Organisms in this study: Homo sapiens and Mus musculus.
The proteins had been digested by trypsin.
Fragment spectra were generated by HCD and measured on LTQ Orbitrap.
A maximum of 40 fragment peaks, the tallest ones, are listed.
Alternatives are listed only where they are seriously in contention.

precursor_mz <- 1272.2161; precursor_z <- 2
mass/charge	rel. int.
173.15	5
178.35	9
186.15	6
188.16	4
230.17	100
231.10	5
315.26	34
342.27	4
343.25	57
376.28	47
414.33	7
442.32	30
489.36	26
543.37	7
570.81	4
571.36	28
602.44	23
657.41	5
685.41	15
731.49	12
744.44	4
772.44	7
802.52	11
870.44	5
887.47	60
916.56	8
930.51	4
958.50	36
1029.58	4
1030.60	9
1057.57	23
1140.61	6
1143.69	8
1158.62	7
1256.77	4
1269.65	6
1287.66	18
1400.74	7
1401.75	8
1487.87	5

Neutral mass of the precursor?
2542.418 Da. Working: subtract the proton mass 1.00728 from the m/z, then multiply by 2.

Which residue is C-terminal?
It is lysine (K).

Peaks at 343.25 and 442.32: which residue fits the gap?
The gap equals 99.07 and corresponds to valine (V), which has a residue mass of 99.07.

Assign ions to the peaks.
- y1 +K(+229.16), 376.28
- y2 +L, 489.36
- y3 +L, 602.44
- y4 +E, 731.49
- y5 +A, 802.52
- y6 +N, 916.56
- y7 +N, 1030.60
- y8 +L, 1143.69
- y9 +I, 1256.77
- b1 +(+229.16)-I, 343.25
- b2 +V, 442.32
- b3 +E, 571.36
- b4 +N, 685.41
- b5 +S, 772.44
- b6 +D, 887.47
- b7 +A, 958.50
- b8 +V, 1057.57
- b9 +T, 1158.62
- b10 +E, 1287.66
- b11 +I, 1400.74
- b6-NH3, 870.44
- b9-H2O, 1140.61
- b10-H2O, 1269.65
- a1, 315.26
- a2, 414.33
- a3, 543.37
- a4, 657.41
- a5, 744.44
- a7, 930.51
- a8, 1029.58
- int. TE, 231.10
- intact tag, 230.17
- b11 13C, 1401.75

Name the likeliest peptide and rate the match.
* (+229.16)-IVENSDAVTEILNNAELLK(+229.16) [0.99]